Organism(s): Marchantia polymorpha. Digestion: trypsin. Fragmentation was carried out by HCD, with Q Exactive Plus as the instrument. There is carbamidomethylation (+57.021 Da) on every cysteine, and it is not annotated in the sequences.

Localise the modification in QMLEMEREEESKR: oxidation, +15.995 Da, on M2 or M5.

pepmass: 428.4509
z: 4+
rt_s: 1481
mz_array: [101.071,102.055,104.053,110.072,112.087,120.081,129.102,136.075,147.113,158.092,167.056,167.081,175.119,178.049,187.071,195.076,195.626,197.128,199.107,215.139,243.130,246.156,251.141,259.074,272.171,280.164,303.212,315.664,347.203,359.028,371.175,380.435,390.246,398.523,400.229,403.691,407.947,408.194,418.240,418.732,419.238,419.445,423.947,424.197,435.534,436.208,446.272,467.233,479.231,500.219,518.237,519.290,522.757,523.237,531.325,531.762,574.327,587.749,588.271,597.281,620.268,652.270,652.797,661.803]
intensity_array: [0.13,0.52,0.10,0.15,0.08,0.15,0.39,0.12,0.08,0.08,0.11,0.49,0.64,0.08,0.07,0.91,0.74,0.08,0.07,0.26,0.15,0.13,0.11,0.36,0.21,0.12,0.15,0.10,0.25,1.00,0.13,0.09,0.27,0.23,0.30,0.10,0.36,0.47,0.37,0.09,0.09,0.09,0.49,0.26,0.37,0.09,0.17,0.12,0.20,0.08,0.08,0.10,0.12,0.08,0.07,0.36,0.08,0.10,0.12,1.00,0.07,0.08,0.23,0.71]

y9+++ at 398.523, y9++ at 597.281 and y10++ at 661.803 will fit M2 but will not fit M5. Modification site M2, peptide QM(ox)LEMEREEESKR.

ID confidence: confident, 99%
Annotated peaks:
175.119	y1
303.212	y2
390.246	y3
195.626	y3++
519.290	y4
531.762	y8++
597.281	y9++
398.523	y9+++
661.803	y10++
479.231	y11+++
158.092	y1-NH3
251.141	y4-H2O++
315.664	y5-H2O++
522.757	y8-H2O++
588.271	y9-H2O++
652.797	y10-H2O++
259.074	b2-NH3
371.175	b3-H2O
500.219	b4-H2O
587.749	b9-H2O++
652.270	b10-H2O++
101.071	a1
423.947	prec-H2O++++
424.197	prec-NH3++++
102.055	immonium E
104.053	immonium M
112.087	immonium R-NH3